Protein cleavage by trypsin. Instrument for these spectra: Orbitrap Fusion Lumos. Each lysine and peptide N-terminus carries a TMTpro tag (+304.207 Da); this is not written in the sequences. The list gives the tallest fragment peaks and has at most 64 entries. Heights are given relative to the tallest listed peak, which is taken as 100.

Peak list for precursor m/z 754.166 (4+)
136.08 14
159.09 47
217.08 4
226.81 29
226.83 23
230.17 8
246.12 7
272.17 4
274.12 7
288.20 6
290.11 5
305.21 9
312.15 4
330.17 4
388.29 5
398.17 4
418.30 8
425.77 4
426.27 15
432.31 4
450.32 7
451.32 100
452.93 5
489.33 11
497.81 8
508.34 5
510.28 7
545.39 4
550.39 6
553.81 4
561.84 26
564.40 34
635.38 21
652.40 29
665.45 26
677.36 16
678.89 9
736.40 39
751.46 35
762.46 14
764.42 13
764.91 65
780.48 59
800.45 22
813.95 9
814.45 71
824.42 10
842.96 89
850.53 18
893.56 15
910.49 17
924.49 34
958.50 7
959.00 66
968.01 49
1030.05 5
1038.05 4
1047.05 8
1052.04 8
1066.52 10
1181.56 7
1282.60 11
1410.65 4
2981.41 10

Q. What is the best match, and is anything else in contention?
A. QKEQFSDGVGYSWIDTLK
How sure: high, 99%
Also possible: nothing close

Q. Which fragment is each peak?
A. {"y1": 451.32, "b10++": 842.96, "b9++": 814.45, "b12-H2O++": 959.00, "b8++": 764.91, "y4": 780.48, "b12++": 968.01, "W immonium": 159.09, "b7++": 736.40, "b11++": 924.49, "y2": 564.40, "y3": 665.45, "b4++": 561.84, "b5++": 635.38, "y5": 893.56, "Y immonium": 136.08, "y4-H2O": 762.46, "y16-NH3++": 1066.52, "b6++": 678.89, "whole tag": 305.21, "b13-H2O++": 1052.04, "b3++": 497.81, "int SW": 274.12, "int SW-CO": 246.12, "int IDT": 330.17, "int IDT-H2O": 312.15, "int DT": 217.08}

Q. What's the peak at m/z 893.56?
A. The peak at m/z 893.56 comes from y5, that is, the last 5 residues (IDTLK), charge 1+.